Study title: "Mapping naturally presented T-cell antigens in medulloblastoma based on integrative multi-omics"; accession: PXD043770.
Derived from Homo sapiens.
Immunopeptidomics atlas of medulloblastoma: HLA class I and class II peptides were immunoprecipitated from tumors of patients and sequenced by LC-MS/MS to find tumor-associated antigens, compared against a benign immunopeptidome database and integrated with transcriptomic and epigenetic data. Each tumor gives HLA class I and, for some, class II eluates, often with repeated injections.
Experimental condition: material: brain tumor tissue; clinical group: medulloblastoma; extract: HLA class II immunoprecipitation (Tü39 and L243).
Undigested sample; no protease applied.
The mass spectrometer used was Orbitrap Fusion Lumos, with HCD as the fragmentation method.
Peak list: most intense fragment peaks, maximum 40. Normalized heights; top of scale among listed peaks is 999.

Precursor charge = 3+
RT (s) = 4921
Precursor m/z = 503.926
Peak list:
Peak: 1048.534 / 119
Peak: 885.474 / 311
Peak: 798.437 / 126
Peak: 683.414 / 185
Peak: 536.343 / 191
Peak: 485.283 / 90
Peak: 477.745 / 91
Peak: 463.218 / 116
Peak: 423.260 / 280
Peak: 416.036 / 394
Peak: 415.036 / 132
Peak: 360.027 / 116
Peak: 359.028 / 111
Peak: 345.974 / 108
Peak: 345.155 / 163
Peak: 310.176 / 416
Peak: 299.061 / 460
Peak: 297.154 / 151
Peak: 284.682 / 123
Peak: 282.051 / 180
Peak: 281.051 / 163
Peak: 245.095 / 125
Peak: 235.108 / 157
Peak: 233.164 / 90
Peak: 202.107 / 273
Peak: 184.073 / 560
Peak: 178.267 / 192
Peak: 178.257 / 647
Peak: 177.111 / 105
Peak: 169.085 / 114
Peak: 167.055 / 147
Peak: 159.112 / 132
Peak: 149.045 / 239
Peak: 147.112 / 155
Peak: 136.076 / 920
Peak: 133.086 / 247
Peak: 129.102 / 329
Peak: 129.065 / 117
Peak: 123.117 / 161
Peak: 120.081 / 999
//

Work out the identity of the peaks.
- y1 +K, 147.112
- y2 +Y, 310.176
- y3 +L, 423.260
- y4 +L, 536.343
- y5 +F, 683.414
- y6 +D, 798.437
- y7 +S, 885.474
- y8 +Y, 1048.534
- b2 +GA, 129.065
- y1-H2O, 129.102
- b4-H2O, 345.155
- int FS, 235.108
- int SDFL, 463.218
- F immonium, 120.081
- Y immonium, 136.076

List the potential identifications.
GAFSVYSDFLLYK
Match confidence: 0.99

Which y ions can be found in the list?
y1, y2, y3, y4, y5, y6, y7 and y8.

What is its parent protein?
Cathepsin B (CTSB, P07858), residues 251 to 263.

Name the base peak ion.
The ion F immonium gives the peak at m/z 120.081; it corresponds to the immonium ion of phenylalanine.